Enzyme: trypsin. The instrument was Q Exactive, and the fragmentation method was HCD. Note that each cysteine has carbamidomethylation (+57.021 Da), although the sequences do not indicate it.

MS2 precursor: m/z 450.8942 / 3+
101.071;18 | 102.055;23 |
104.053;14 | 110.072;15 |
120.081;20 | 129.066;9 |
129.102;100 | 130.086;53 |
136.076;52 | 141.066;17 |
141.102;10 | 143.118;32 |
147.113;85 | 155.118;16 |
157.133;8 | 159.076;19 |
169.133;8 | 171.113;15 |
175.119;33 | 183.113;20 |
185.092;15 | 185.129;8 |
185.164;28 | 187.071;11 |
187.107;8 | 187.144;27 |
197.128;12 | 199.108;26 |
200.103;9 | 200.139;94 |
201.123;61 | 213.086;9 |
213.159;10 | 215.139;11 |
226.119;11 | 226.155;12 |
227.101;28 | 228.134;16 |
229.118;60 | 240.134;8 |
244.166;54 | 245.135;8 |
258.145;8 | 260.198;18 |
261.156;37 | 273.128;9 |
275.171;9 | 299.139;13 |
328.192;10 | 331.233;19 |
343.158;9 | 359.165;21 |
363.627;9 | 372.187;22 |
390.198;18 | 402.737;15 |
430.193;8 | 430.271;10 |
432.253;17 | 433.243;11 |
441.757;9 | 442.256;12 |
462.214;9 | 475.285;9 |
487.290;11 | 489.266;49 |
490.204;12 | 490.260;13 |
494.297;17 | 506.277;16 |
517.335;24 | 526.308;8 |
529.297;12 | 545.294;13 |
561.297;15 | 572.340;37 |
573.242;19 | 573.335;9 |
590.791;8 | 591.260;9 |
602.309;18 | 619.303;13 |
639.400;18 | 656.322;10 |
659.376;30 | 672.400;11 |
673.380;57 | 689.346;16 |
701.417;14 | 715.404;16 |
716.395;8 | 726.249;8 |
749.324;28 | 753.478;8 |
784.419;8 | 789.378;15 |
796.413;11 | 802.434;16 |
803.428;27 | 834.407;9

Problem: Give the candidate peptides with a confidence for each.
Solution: SRDMTTGIVENK
Estimated probability: 0.99

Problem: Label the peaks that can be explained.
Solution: imm. E at 102.06; imm. M at 104.05; y1-H2O at 129.10; y1-NH3 at 130.09; y1 at 147.11; y4²⁺ at 245.14; y2 at 261.16; b3 at 359.17; y3-H2O at 372.19; y3 at 390.20; a4 at 462.21; y4 at 489.27; b4 at 490.20; b5-H2O at 573.24; b5 at 591.26; y6 at 659.38; b7 at 749.32

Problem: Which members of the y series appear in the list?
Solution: y1, y2, y3, y4 and y6.

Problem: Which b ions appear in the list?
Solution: b3, b4, b5 and b7.